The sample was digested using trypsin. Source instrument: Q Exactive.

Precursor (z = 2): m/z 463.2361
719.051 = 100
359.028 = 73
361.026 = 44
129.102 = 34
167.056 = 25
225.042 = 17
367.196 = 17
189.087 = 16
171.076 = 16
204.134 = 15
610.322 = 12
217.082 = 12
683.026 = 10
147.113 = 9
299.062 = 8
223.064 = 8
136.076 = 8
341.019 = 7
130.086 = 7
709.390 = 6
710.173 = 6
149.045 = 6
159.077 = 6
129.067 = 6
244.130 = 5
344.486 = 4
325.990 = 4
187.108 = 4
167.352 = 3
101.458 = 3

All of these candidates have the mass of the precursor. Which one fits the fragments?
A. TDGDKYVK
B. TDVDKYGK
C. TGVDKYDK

(B)
Per candidate, the matched b and y ions number 3 for A, 6 for B and 2 for C.

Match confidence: 99%
Peak assignments:
  147.113 y1 +K
  204.134 y2 +G
  367.196 y3 +Y
  610.322 y5 +DK
  709.390 y6 +V
  217.082 b2 +TD
  129.102 y1-H2O
  130.086 y1-NH3
  187.108 y2-NH3
  189.087 a2
  136.076 imm(Y)